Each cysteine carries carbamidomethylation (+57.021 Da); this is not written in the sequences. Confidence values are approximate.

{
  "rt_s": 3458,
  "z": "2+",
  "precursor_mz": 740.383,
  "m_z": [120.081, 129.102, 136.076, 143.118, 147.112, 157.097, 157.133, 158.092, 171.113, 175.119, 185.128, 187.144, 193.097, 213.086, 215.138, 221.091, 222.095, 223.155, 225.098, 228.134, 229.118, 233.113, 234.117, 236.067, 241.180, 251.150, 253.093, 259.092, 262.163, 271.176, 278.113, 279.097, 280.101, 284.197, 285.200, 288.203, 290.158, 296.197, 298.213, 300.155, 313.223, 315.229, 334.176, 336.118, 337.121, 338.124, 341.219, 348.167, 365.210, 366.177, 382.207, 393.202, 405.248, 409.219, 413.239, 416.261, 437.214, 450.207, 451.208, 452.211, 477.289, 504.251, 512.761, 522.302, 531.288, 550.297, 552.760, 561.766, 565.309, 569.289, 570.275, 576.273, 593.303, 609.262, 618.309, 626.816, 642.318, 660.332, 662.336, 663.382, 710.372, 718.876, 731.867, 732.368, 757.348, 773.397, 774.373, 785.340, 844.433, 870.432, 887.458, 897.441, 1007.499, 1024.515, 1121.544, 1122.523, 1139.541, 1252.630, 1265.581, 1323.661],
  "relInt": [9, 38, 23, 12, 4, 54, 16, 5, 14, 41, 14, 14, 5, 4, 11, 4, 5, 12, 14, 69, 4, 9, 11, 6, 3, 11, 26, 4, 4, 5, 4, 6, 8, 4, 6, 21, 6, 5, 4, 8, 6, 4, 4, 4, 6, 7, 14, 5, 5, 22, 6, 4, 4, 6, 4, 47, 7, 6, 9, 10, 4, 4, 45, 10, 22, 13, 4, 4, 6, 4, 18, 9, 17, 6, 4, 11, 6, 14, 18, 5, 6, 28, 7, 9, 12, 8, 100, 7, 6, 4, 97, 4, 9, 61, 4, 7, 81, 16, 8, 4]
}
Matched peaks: 774.373 (y6) | 887.458 (y7) | 1139.541 (y9) | 228.134 (b2) | 1024.515 (y8) | 157.097 (b1) | 416.261 (y3) | 512.761 (y8(2+)) | 175.119 (y1) | 129.102 (a1) | 253.093 (int(DH)) | 366.177 (int(IDH)) | 531.288 (y4) | 288.203 (y2) | 662.336 (y11(2+)) | 570.275 (y9(2+)) | 593.303 (b5) | 1252.630 (y10) | 157.133 (int(AI-CO)) | 341.219 (b3) | 185.128 (int(AI)) | 660.332 (y5) | 225.098 (int(DH-CO)) | 223.155 (int(HL-CO)) | 757.348 (y6-NH3) | 251.150 (int(HL)) | 626.816 (y10(2+)) | 732.368 (p-NH3(2+)+i) | 1007.499 (y8-NH3) | 300.155 (int(AID)) | 437.214 (int(AIDH)) | 731.867 (p-NH3(2+)) | 1122.523 (y9-NH3) | 565.309 (a5) | 313.223 (a3) | 642.318 (y5-H2O) | 271.176 (y2-NH3) | 158.092 (y1-NH3) | 618.309 (y10-NH3(2+)) | 504.251 (y8-NH3(2+)) | 1323.661 (y11) | 561.766 (y9-NH3(2+)) | 870.432 (y7-NH3) | 229.118 (int(ID))
Peptide: [Carbamyl]-LAIDHLNEDQLR
Est. probability: 99%
Modifications: carbamylation on the N-terminus
Intensity explained: 72%
Cleavages seen: 11 of 11
Residues whose order the peaks leave open: none

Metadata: Taxon: Homo sapiens. Sample details: clinical group: histologically normal; time: adult; material: heart; extract: basic reversed-phase peptide fractionation; method: basic reversed-phase fractionation, LTQ Orbitrap Elite; fraction: 14. Peptides were fragmented with HCD.